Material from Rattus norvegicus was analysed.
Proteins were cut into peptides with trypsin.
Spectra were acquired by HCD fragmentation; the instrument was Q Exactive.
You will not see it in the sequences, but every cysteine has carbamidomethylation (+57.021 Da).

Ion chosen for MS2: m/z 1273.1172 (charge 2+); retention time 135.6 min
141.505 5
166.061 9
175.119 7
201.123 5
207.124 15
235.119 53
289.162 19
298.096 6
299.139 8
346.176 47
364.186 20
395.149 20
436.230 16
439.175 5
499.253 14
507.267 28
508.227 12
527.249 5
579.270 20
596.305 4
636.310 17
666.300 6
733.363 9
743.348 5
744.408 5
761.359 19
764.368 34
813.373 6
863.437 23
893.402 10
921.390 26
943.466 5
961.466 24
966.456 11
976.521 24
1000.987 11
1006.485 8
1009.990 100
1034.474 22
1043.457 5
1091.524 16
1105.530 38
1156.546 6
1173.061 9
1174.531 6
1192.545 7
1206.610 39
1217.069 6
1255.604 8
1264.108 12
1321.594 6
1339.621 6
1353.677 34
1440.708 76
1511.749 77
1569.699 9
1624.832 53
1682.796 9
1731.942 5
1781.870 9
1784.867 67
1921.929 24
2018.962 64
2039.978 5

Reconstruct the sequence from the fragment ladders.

The precursor's neutral mass is 2544.220 Da, given m/z 1273.1172 and charge 2+.

y series, reading in from the C-terminus, initial value water plus a proton (19.018):
y1 175.119: +156.101 = R
y ion 289.162: +114.043 = maybe N, or G + G
y ion 436.230: +147.068 = F
y ion 507.267: +71.037 = A
y ion 636.310: +129.043 = E
y ion 764.368: +128.058 = Q
y ion 863.437: +99.069 = V
y ion 976.521: +113.084 = L/I
y ion 1206.610: +230.089 = a gap consistent with E + T, or M + V
y ion 1353.677: +147.067 = F
y ion 1440.708: +87.031 = S
y ion 1511.749: +71.041 = A
y ion 1624.832: +113.083 = L/I
y ion 1784.867: +160.035 = C(+57.02)
y ion 1921.929: +137.062 = H
y ion 2018.962: +97.033 = P
The whole peptide (MH+) lies 526.27 above the last y ion, matching residues not identified by this step

In the b series, reading runs from the N-terminus and begins at a proton (1.007):
b2 201.123: +200.116 = a gap consistent with L/I + S, or T + V
b3 364.186: +163.063 = Y
b4 527.249: +163.063 = Y
b6 761.359: +234.110 = a gap consistent with A + Y, or F + S, or H + P
b7 921.390: +160.031 = C(+57.02)
b8 1034.474: +113.084 = L/I
b10 1192.545: +158.071 = a gap consistent with A + S, or G + T
b11 1339.621: +147.076 = F
b13 1569.699: +230.078 = a gap consistent with E + T
b14 1682.796: +113.097 = L/I
b15 1781.870: +99.074 = V

The steps fix <gap 200.116>YYPHCLASF<gap 230.078>LVQEAF<gap 114.043>R, where a mass stands for residues that they leave open. Any L could be I.

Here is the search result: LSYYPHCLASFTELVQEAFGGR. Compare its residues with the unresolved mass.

LS accounts for the 200.116 gap (calc. 200.116).
TE accounts for the 230.078 gap (calc. 230.090).
GG accounts for the 114.043 gap (calc. 114.043).
Total: 2544.211 Da calculated, 2544.220 Da from the precursor.

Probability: 0.99
Ions assigned: y(1) = 175.119, y(3) = 289.162, y(4) = 436.230, y(5) = 507.267, y(6) = 636.310, y(7) = 764.368, y(8) = 863.437, y(9) = 976.521, y(11) = 1206.610, y(12) = 1353.677, y(13) = 1440.708, y(14) = 1511.749, y(15) = 1624.832, y(16) = 1784.867, y(17) = 1921.929, y(17)++ = 961.466, y(18) = 2018.962, y(18)++ = 1009.990, y(19)++ = 1091.524, y(20)++ = 1173.061, b(2) = 201.123, b(3) = 364.186, b(4) = 527.249, b(6) = 761.359, b(7) = 921.390, b(8) = 1034.474, b(10) = 1192.545, b(11) = 1339.621, b(13) = 1569.699, b(14) = 1682.796, b(15) = 1781.870, y(18)-H2O++ = 1000.987, b(3)-H2O = 346.176, b(6)-H2O = 743.348, b(10)-H2O = 1174.531, b(11)-H2O = 1321.594, a(4) = 499.253, a(6) = 733.363, a(7) = 893.402, a(8) = 1006.485, p-H2O++ = 1264.108, internal-PH-CO = 207.124, internal-PH = 235.119, internal-HC = 298.096, internal-PHC = 395.149, internal-PHCLA = 579.270, internal-PHCLAS = 666.300